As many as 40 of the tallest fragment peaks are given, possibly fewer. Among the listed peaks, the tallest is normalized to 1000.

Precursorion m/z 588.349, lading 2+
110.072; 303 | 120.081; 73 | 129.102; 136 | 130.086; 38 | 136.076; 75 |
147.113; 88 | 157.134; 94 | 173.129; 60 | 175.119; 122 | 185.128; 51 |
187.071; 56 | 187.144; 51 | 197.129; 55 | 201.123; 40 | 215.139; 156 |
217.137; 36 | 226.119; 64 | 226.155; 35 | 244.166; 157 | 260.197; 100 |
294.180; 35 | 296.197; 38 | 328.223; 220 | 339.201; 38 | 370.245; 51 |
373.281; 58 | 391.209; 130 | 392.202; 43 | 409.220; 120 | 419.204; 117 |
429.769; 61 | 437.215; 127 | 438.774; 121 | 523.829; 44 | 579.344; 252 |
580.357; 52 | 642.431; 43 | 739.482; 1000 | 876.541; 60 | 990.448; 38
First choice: EGLHPQIIIR, confident
PTMs: none; Theoretical neutral mass: 1174.6822 Da; Intensity explained: 57%; Protein match: T-complex protein 1 subunit eta (CCT7, Q99832); Position in protein: 114-123; Organism: Homo sapiens; Residues whose order the peaks leave open: Q6-I9
Labelled peaks:
imm(H)	110.072
y1	175.119
b2	187.071
int(PQ)	226.119
int(PQI)	339.201
y6^2	370.245
a4	409.220
b4-18	419.204
b4	437.215
y7^2	438.774
y9^2	523.829
p-18^2	579.344
y5	642.431
y6	739.482
y7	876.541

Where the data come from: The sample was prepared from Homo sapiens. Fragmentation | HCD.